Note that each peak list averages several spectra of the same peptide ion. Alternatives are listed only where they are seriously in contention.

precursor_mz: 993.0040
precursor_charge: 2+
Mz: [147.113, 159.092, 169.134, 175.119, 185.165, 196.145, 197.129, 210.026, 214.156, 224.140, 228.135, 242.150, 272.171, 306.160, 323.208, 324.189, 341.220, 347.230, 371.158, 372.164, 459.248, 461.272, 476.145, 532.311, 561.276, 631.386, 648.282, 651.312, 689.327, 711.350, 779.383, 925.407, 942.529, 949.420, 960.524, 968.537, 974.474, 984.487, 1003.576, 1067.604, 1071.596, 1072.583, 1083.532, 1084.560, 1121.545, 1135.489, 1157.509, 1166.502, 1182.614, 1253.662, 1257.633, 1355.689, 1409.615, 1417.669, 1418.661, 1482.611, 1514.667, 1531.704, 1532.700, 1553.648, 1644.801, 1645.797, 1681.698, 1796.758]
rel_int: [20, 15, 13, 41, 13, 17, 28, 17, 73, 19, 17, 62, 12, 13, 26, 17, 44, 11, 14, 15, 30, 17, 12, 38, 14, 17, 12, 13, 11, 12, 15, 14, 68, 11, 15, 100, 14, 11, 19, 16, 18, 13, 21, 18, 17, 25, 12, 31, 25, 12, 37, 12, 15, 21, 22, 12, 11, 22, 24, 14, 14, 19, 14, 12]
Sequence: QIVLNC[Carbamidomethyl]GEEPS[Formyl]VVANTVK
Confidence in the match: very high, 99%
Elemental formula: C84H141N23O30S; Monoisotopic mass: 1983.9935 Da; Matched intensity: 47%; Bond coverage: 11 of 17; From protein: Chaperonin GroEL (groEL, P0A6F5); Location: 453-470; Protein's organism: Escherichia coli; Stretches of unproven order: Q1-I2, G7-E9, P10-V12, T16-V17
Peak labels: y1 +K at 147.113, y3 +TV at 347.230, y4 +N at 461.272, y5 +A at 532.311, y6 +V at 631.386, y9 +PS[Formyl]V at 942.529, y12 +GEE at 1257.633, y13 +C[Carbamidomethyl] at 1417.669, y14 +N at 1531.704, y15 +L at 1644.801, b2 +QI at 242.150, b3 +V at 341.220, y11-18 at 1182.614, b2-18 at 224.140, b3-18 at 323.208, b3-17 at 324.189, b6-17 at 711.350, a2 at 214.156, prec-17^2 at 984.487, internal LN at 228.135, internal C[Carbamidomethyl]GEE at 476.145, y13 iso1 at 1418.661, y14 iso1 at 1532.700, y15 iso1 at 1645.797

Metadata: The specimen is from Escherichia coli. Fragmentation used: HCD.